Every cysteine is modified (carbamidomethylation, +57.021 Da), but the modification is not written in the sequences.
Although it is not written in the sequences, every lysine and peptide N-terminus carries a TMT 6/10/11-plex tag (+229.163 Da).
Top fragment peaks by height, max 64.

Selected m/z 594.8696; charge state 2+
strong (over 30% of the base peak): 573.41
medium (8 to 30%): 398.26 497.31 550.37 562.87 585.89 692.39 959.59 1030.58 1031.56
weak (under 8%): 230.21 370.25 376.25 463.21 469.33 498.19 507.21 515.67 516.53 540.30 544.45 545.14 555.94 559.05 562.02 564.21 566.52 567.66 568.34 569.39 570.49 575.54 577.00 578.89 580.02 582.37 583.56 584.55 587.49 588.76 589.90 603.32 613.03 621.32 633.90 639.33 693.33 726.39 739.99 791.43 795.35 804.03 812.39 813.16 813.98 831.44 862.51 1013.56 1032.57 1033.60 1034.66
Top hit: PAVAASSK - very high
Formula: C47[13C]8H95N11[15N]2O15; Theoretical neutral mass: 1187.7280 Da; Precursor mass error: -2.8 ppm; Intensity explained: 29%; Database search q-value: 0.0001; Source protein: Cytochrome b-c1 complex subunit 7 (Uqcrb, K3W4V0); Taxon: Rattus norvegicus
Annotation:
| m/z | ion |
|---|---|
| 376.25 | y1 |
| 463.21 | y2 |
| 550.37 | y3 |
| 692.39 | y5 |
| 791.43 | y6 |
| 862.51 | y7 |
| 398.26 | b2 |
| 497.31 | b3 |
| 568.34 | b4 |
| 639.33 | b5 |
| 726.39 | b6 |
| 469.33 | a3 |
| 540.30 | a4 |
| 585.89 | precursor-H2O^2+ |
| 498.19 | b3 isotope |
| 569.39 | b4 isotope |
| 693.33 | y5 isotope |

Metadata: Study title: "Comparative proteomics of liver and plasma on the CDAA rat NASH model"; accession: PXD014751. The sample was obtained from Rattus norvegicus. Experimental condition: strain: Han Wistar (RjHan:WI); time: 12 weeks on diet; diet: CDAA and CSAA animals mixed in one TMT plex. The peptides result from digestion with trypsin. Instrument: Orbitrap Fusion Lumos; fragmentation: CID. Low-resolution MS/MS; allow 0.5 m/z on fragment masses.